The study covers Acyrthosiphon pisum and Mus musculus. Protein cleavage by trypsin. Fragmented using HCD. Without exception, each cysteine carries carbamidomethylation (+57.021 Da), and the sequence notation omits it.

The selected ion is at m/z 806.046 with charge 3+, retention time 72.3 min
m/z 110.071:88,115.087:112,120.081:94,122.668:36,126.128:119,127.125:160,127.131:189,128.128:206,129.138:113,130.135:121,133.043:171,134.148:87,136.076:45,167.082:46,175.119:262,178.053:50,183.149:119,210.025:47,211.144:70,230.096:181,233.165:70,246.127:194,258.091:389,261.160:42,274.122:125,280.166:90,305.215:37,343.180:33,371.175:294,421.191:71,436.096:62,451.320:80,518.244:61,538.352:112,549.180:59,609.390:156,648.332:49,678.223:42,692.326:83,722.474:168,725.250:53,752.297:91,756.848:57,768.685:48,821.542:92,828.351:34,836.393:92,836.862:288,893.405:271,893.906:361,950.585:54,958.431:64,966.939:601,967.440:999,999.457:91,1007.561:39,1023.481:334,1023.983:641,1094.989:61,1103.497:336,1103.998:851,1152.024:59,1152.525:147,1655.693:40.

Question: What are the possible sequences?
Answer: LPCIFICENNRYGMGTSVER - high

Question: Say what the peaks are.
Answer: 120.081: Imm-F | 133.043: Imm-C(cam) | 136.076: Imm-Y | 175.119: y1 | 183.149: a2 | 211.144: b2 | 343.180: a3 | 371.175: b3 | 421.191: CIF internal | 518.244: PCIF internal | 648.332: y6 | 692.326: y12++ | 756.848: y13++ | 828.351: y14-NH3++ | 836.393: y8 | 836.862: y14++ | 893.405: y15++ | 893.906: y15++ iso1 | 958.431: y16-NH3++ | 966.939: y16++ | 967.440: y16++ iso1 | 999.457: y9 | 1023.481: y17++ | 1023.983: y17++ iso1 | 1094.989: y18-NH3++ | 1103.497: y18++ | 1103.998: y18++ iso1 | 1152.024: y19++ | 1152.525: y19++ iso1 | 1655.693: y14-NH3

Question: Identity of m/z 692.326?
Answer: mz=692.326; ion=y12++; description=the last 12 residues (NNRYGMGTSVER), charge 2+

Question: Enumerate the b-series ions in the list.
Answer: b2 and b3.

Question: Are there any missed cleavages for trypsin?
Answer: Yes, 1; the enzyme did not cut after R11.